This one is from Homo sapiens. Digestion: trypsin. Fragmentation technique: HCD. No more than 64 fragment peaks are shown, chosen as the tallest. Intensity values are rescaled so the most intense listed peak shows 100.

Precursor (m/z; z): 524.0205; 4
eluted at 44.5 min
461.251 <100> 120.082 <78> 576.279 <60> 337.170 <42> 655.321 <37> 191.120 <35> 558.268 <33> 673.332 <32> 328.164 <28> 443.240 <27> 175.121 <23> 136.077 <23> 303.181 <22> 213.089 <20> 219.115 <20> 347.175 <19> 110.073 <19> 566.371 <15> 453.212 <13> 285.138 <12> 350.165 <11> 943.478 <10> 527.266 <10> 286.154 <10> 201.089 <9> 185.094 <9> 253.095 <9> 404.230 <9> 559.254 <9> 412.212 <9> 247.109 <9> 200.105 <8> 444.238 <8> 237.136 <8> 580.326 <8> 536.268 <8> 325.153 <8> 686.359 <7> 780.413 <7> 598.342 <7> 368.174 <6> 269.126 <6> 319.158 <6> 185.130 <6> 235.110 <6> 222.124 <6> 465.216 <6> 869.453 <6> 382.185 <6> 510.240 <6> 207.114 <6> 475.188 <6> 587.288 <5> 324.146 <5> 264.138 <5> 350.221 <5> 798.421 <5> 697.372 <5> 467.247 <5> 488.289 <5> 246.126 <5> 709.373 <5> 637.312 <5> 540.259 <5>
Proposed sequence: FAQYAEIVHFTLPDGTQR
Posterior probability: 99%
Mods: none; Elemental formula: C96H141N25O28; Error: +7.2 ppm; Bonds covered: 10 of 17; Organism: Homo sapiens; Measured neutral mass: 2092.053 Da; Residues the ladder does not order: F1-A2, A5-F10, T11-L12
Matched peaks:
* 110.073 = Imm-H
* 120.082 = Imm-F
* 136.077 = Imm-Y
* 175.121 = y_1
* 185.094 = internal PD-CO
* 191.120 = a_2
* 200.105 = internal AQ
* 201.089 = internal AE
* 207.114 = internal YA-CO
* 213.089 = internal PD
* 219.115 = b_2
* 222.124 = y_4-H2O(2+)
* 235.110 = internal YA
* 237.136 = internal VH
* 285.138 = internal HF
* 286.154 = y_2-NH3
* 303.181 = y_2
* 328.164 = y_6-H2O(2+)
* 337.170 = y_6(2+)
* 347.175 = b_3
* 350.221 = internal IVH
* 404.230 = y_3
* 443.240 = y_4-H2O
* 444.238 = y_8(2+)
* 461.251 = y_4
* 510.240 = b_4
* 558.268 = y_5-H2O
* 559.254 = y_5-NH3
* 576.279 = y_5
* 655.321 = y_6-H2O
* 673.332 = y_6
* 869.453 = y_8-H2O